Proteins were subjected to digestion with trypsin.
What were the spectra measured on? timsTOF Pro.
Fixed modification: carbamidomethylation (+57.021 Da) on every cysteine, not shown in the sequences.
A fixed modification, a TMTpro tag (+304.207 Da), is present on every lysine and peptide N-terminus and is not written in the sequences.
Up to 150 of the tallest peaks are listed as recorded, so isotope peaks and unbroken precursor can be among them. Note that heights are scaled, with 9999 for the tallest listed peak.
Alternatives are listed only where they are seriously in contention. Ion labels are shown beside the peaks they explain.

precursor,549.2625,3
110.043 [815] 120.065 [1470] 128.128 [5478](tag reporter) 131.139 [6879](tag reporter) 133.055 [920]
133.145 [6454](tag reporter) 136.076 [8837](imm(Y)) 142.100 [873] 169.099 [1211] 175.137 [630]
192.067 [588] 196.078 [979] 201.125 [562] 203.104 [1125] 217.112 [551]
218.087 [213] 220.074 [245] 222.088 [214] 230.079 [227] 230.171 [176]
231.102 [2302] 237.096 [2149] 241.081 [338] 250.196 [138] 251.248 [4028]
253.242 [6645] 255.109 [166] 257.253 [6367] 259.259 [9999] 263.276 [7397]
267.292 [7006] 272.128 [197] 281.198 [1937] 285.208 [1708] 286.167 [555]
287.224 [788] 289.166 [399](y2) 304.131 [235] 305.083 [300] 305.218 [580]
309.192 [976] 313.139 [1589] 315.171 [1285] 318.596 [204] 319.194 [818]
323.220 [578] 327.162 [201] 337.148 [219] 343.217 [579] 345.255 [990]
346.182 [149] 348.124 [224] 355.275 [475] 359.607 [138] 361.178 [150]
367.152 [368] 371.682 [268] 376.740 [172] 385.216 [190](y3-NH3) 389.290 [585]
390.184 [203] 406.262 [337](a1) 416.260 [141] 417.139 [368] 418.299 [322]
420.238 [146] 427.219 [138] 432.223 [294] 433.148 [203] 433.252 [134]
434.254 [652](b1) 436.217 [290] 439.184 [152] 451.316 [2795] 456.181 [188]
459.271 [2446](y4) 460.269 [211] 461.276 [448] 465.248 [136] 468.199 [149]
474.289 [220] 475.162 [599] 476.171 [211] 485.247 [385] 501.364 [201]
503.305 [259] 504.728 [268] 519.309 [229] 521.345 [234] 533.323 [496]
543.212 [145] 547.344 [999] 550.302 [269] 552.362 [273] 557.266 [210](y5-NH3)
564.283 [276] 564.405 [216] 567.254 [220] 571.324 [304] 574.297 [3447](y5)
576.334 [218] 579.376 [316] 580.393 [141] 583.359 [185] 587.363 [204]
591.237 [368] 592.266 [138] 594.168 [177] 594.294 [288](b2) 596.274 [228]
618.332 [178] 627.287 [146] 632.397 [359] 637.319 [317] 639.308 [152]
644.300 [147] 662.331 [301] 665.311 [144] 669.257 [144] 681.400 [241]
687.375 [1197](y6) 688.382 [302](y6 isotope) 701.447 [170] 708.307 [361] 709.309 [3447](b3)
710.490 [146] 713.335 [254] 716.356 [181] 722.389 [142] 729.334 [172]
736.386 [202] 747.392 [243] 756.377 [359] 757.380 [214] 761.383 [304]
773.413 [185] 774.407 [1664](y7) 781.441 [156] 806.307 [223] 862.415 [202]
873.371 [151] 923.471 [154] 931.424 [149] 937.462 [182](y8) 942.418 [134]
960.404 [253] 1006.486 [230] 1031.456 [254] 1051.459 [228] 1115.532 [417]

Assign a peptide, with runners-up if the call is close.
ECDYSIDGINR, very high, 99%

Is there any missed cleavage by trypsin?
There are none.

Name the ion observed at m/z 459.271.
It is y4 at m/z 459.271: the last 4 residues (GINR), charge 1+.

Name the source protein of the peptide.
Talin-2 isoform X1 (Tln2, A0A9J7FSG3), residues 1664 to 1674; number of other genes with the same peptide: 2.